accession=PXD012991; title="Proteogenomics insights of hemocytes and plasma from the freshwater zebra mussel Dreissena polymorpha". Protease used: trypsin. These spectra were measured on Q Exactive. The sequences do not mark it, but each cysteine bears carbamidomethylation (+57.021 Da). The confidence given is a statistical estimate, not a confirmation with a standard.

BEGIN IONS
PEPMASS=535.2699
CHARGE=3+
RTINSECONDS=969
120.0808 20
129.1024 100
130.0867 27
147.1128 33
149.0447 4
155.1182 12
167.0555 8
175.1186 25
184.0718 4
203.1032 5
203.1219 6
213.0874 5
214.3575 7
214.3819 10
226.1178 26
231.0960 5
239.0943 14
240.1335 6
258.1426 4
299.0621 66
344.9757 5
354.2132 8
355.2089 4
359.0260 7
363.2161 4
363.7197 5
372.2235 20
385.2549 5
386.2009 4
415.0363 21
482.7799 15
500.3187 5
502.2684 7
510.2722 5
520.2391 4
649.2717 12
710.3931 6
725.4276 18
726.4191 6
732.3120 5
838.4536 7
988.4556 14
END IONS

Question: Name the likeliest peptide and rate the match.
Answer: KFEDETEPQKPQK (almost certain, 99%)

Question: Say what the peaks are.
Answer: y1 147.1128; y3 372.2235; y4 500.3187; y6 725.4276; y6++ 363.2161; b4 520.2391; y1-H2O 129.1024; y1-NH3 130.0867; y2-NH3 258.1426; y3-H2O 354.2132; b6-H2O 732.3120; immonium F 120.0808

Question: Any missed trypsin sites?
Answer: 1 missed, following K1.